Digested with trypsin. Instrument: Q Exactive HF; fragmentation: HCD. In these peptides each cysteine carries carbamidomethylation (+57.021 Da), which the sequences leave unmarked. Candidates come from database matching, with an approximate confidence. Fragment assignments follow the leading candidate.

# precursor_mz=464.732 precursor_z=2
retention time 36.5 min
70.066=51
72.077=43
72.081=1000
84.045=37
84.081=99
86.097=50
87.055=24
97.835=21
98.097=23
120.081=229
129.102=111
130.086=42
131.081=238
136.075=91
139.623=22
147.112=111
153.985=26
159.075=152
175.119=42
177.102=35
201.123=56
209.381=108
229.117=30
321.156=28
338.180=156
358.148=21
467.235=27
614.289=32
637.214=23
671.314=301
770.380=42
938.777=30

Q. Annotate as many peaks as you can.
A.
| m/z | ion |
|---|---|
| 175.119 | y1 |
| 338.180 | y2 |
| 614.289 | y4 |
| 671.314 | y5 |
| 770.380 | y6 |
| 159.075 | b2 |
| 321.156 | y2-NH3 |
| 131.081 | a2 |
| 72.081 | imm. V |
| 84.045 | imm. E-H2O |
| 120.081 | imm. F |
| 136.075 | imm. Y |

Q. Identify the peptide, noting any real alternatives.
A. SAVGFEYR
Posterior probability: 0.99
Could also be: nothing close

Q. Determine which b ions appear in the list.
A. b2.

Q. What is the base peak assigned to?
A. m/z 72.081 is identified as imm. V, representing the immonium ion of valine.